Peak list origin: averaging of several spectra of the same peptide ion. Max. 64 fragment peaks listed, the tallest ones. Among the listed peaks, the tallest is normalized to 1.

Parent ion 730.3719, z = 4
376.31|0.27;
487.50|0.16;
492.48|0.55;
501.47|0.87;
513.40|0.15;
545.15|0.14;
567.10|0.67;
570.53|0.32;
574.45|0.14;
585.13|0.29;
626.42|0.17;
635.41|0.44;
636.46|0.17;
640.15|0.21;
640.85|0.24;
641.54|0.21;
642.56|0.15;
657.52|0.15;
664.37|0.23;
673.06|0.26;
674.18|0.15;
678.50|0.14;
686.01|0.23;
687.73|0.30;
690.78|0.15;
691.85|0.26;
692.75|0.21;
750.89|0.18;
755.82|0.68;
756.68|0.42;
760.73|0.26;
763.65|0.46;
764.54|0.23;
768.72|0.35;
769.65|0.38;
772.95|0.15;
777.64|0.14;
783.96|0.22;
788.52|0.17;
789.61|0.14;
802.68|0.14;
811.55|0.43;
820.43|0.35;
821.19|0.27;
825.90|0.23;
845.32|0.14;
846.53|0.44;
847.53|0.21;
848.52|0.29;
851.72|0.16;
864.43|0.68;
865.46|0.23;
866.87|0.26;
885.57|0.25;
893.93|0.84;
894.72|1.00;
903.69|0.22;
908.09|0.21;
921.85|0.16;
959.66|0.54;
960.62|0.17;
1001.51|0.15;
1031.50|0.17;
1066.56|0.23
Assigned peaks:
y(1)	376.31
y(2)	513.40
y(3)	570.53
y(4)	641.54
y(5)	788.52
y(6)	903.69
y(7)	1031.50
y(8)++	585.13
y(9)++	635.41
y(12)++	755.82
y(13)++	820.43
y(14)++	893.93
y(15)++	959.66
b(4)	664.37
b(5)	763.65
b(6)	864.43
b(7)	1001.51
b(7)++	501.47
b(8)++	567.10
b(12)++	768.72
b(6)-H2O	846.53
b(5) M+1	764.54
b(6)-H2O M+1	847.53
b(6) M+1	865.46
Best hit: [TMT6plex]-GFETVTHMFEGAITHQDFAGHK[TMT6plex]
ID confidence: very high
Order not fixed by the main ion series: G1-T4, G11-A12

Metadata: Derived from Zea mays. Fragmented by CID. Fragment m/z values are accurate only to about 0.5.